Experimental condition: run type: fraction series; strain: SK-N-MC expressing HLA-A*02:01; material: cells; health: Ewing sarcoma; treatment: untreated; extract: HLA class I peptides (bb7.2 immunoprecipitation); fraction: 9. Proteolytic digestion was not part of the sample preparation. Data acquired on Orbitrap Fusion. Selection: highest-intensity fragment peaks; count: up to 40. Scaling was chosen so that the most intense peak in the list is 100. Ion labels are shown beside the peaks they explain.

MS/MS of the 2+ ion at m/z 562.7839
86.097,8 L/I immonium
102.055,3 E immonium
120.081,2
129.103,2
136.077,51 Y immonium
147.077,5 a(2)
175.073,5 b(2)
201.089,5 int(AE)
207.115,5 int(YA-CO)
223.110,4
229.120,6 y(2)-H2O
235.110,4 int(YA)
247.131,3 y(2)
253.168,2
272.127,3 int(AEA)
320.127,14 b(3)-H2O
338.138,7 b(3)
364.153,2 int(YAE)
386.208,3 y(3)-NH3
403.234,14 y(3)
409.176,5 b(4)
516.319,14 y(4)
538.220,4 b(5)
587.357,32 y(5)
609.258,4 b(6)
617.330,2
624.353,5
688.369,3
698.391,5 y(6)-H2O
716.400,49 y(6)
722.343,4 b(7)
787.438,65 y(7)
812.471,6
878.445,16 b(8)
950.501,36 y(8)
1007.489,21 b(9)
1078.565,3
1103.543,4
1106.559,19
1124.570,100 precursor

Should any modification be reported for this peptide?
Nope.

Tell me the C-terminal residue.
V = valine.

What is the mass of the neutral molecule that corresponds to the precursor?
The calculation (m/z − 1.00728) × 2 returns 1123.553 Da.

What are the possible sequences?
SSYAEALREV (prob. 99%)

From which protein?
V-type proton ATPase subunit B, kidney isoform (ATP6V1B1, P15313), residues 295 to 304 (other genes whose proteins hold it: 1).